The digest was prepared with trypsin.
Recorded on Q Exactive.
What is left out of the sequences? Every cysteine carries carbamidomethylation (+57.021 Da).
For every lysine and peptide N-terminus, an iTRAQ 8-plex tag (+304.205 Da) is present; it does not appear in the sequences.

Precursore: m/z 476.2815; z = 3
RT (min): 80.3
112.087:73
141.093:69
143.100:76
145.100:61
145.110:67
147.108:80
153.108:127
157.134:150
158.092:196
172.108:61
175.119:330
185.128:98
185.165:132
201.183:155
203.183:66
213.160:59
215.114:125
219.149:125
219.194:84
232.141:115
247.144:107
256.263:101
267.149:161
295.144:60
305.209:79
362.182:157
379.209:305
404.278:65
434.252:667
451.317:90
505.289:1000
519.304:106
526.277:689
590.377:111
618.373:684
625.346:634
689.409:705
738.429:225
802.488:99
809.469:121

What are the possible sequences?
EALAIVFFGR (near certain)

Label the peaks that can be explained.
175.119: y1
232.141: y2
379.209: y3
526.277: y4
625.346: y5
738.429: y6
809.469: y7
434.252: b1
505.289: b2
618.373: b3
689.409: b4
802.488: b5
158.092: y1-NH3
215.114: y2-NH3
362.182: y3-NH3
590.377: a3
157.134: int(AL-CO)
185.128: int(AL)
185.165: int(IV-CO)
213.160: int(IV)
219.149: int(VF-CO)
247.144: int(VF)
267.149: int(FF-CO)
295.144: int(FF)
112.087: immonium R-NH3

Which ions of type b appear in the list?
b1, b2, b3, b4 and b5.

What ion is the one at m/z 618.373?
The ion b3 accounts for m/z 618.373: the first 3 residues (EAL), charge 1+.

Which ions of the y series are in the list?
y1, y2, y3, y4, y5, y6 and y7.